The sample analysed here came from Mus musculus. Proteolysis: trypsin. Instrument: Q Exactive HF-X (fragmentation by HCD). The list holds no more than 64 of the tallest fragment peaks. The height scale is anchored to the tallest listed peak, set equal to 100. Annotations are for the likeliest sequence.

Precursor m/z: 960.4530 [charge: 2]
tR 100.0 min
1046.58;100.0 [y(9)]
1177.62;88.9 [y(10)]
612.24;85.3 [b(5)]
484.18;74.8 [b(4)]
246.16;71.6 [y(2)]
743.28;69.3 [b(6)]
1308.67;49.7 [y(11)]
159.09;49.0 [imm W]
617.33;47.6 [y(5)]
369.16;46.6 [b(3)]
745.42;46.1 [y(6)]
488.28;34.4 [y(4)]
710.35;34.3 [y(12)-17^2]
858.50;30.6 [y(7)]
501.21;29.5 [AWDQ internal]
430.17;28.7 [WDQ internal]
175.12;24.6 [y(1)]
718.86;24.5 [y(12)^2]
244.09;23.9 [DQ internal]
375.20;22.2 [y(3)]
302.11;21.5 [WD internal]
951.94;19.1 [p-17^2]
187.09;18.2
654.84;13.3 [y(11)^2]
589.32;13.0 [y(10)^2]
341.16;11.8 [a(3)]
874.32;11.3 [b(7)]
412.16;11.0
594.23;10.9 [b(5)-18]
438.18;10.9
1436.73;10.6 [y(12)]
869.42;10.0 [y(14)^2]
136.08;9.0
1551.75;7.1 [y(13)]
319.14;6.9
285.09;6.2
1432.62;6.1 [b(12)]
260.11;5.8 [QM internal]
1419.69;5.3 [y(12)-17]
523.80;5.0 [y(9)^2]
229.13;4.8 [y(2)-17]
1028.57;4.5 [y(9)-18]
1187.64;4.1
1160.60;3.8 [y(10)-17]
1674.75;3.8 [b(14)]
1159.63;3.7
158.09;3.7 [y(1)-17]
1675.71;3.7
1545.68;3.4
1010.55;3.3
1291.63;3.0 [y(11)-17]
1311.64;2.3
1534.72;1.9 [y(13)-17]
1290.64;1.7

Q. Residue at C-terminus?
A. That is arginine (R).

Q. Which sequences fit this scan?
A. (pyro)-QAWDQMMSTLKELEAR, very high, 99%